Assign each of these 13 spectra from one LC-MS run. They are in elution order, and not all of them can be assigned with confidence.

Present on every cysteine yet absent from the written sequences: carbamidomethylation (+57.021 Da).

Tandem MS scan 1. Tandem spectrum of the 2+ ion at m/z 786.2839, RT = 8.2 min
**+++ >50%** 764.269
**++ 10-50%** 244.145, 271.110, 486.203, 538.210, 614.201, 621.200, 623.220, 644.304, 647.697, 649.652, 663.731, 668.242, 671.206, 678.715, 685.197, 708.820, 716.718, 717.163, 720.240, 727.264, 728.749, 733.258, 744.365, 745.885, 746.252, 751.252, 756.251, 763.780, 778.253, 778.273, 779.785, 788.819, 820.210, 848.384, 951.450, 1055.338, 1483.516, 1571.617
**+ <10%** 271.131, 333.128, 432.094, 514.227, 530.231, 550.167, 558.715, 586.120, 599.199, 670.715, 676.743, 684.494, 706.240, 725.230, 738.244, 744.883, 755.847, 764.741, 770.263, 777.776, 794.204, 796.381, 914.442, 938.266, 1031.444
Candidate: none found

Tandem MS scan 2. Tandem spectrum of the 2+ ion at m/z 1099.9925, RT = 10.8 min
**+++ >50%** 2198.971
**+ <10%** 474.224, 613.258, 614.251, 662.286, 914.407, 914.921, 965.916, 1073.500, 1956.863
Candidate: unidentified

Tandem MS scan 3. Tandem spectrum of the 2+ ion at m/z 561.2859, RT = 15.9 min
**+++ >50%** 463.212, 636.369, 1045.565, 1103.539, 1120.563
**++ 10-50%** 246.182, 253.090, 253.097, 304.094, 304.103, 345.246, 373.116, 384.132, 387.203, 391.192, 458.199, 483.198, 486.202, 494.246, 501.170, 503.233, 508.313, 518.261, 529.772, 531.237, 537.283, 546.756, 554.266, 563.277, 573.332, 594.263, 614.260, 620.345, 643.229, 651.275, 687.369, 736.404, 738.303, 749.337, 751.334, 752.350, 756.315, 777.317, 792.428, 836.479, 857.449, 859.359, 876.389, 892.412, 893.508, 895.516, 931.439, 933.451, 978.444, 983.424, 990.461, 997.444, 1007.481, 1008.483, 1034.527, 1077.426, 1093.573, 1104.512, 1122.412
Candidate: no reliable match

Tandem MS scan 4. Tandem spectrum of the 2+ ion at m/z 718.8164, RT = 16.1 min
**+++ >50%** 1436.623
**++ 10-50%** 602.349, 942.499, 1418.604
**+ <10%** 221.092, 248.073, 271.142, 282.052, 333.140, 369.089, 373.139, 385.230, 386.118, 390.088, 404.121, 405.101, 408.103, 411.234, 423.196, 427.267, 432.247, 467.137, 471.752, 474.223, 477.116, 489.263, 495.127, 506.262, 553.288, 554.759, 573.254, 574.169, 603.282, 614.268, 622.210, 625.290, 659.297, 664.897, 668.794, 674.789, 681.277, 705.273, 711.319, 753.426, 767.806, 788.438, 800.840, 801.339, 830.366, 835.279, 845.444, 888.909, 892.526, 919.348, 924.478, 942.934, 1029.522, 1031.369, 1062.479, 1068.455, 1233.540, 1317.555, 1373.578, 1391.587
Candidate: no reliable match

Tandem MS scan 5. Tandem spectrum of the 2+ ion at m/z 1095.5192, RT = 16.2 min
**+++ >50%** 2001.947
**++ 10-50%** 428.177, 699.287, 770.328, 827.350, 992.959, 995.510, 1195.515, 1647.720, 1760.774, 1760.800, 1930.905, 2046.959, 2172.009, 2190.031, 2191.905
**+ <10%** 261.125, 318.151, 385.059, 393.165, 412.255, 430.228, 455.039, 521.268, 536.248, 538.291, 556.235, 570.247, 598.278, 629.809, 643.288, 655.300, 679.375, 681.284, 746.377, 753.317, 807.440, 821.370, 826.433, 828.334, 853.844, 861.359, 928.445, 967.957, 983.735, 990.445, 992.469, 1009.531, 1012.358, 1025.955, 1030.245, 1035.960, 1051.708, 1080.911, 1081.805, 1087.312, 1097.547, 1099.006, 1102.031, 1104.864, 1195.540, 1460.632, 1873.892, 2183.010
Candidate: none found

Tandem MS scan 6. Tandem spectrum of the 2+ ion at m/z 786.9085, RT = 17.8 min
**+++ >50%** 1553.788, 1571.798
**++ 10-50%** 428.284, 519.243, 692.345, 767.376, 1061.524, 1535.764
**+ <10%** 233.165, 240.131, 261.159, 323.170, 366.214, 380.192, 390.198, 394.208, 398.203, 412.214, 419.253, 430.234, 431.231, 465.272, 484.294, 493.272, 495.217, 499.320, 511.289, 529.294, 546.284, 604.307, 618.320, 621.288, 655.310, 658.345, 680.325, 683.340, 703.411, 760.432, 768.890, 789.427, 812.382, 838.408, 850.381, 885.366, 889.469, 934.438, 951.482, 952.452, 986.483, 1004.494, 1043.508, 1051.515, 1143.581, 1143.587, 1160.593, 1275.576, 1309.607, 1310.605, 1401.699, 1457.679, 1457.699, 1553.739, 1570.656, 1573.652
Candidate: unidentified

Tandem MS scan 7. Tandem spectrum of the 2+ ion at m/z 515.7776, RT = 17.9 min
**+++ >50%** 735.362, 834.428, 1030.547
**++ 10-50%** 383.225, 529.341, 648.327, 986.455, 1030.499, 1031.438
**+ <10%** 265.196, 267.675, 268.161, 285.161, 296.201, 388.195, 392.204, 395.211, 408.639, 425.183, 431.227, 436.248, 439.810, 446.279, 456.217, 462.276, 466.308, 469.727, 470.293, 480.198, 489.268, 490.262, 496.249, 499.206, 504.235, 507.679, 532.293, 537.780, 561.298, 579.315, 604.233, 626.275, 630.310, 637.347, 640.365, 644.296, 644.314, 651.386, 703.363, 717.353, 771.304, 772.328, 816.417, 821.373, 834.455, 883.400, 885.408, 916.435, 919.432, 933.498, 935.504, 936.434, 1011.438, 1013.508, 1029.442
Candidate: not identified

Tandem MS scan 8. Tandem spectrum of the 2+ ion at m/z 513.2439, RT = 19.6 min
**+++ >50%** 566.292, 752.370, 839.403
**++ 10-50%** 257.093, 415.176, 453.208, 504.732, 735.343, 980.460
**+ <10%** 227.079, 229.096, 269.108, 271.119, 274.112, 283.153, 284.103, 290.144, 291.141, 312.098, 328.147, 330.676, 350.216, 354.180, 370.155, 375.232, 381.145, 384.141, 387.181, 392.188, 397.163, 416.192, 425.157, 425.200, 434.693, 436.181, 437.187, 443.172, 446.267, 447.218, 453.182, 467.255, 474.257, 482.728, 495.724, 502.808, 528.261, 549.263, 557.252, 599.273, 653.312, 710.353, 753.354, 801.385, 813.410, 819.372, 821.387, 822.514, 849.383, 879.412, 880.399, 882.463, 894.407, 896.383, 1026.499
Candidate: WSWLYDR
How sure: 95%
Molecular formula: C50H64N12O12 | Calculated monoisotopic mass: 1024.4767 Da | Matched intensity: 60% | Cleavages seen: 5 of 6 | Source protein: Alpha-2-macroglobulin domain protein (Amuc_1565, B2ULJ9) | Residues: 854-860
Fragment matches: 290.144 (y2), 436.181 (y3-NH3), 453.208 (y3), 504.732 (parent-NH3 2+), 549.263 (y4-NH3), 566.292 (y4), 735.343 (y5-NH3), 752.370 (y5), 821.387 (y6-H2O), 839.403 (y6)

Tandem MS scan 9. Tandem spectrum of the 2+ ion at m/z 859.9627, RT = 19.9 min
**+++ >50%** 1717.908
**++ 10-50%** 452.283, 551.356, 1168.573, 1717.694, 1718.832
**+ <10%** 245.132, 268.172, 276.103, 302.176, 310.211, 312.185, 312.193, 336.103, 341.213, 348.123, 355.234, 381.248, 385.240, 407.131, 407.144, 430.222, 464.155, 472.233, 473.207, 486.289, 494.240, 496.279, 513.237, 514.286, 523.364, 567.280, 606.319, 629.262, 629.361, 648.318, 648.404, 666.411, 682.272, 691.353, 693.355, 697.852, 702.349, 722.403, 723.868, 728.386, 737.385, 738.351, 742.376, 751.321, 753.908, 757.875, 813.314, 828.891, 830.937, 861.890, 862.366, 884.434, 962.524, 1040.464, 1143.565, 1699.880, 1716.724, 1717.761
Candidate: APVIAVPTSVGYGANFR
How sure: 30%
Also possible: other 70%
Fragment matches: 381.248 (b4), 452.283 (b5), 551.356 (b6), 648.404 (b7), 1168.573 (y11)

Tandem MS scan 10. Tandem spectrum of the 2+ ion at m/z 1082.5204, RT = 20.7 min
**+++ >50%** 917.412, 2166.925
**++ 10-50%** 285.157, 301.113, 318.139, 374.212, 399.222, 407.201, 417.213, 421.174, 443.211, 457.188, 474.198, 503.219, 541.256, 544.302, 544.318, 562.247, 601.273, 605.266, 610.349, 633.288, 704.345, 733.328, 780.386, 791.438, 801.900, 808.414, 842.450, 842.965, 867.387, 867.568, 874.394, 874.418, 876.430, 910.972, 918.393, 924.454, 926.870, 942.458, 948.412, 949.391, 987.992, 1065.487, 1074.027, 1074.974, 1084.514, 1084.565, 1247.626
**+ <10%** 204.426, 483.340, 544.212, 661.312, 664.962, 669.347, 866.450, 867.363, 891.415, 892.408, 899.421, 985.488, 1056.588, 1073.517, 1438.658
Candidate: no peptide assigned

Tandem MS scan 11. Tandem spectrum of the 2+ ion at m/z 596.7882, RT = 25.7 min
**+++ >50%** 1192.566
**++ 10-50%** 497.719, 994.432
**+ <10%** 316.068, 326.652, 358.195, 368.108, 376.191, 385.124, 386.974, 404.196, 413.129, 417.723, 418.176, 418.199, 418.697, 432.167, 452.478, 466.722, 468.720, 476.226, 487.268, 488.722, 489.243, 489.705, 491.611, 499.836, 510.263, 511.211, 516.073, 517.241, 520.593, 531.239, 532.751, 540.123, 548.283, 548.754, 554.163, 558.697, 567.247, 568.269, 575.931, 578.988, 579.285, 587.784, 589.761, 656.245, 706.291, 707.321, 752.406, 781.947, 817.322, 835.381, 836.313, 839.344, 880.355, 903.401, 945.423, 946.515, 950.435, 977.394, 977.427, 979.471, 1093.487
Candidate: no peptide assigned

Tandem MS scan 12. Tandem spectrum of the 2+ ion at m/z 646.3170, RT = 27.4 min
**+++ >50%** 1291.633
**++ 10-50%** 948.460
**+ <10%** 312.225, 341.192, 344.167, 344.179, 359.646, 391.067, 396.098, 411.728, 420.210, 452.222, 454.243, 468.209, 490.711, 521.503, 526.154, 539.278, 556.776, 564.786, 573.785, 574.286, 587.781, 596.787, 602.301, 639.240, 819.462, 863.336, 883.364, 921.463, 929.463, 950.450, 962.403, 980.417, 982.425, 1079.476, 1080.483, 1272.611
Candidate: none found

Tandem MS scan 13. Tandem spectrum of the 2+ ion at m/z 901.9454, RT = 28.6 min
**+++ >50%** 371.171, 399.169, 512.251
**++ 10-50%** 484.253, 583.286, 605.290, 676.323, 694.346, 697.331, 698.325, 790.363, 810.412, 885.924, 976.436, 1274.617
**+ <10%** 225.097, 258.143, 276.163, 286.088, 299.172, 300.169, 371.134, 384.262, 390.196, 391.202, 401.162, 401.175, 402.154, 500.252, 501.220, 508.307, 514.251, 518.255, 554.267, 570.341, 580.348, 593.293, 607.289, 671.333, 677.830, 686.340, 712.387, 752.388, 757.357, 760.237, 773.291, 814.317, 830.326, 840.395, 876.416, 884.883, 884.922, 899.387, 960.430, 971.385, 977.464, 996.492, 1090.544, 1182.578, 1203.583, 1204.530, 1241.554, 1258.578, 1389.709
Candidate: unassigned

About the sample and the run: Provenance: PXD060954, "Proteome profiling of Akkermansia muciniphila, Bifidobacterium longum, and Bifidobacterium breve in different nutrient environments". The material is from Akkermansia muciniphila ATCC BAA-835. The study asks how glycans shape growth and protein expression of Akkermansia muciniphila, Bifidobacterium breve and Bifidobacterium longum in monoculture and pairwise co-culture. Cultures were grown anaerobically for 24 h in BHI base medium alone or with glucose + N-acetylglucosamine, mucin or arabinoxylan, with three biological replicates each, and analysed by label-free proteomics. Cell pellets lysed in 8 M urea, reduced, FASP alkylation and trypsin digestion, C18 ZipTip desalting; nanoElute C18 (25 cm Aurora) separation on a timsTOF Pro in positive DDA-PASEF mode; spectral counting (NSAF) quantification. Protein cleavage by trypsin. The spectra were recorded on timsTOF Pro.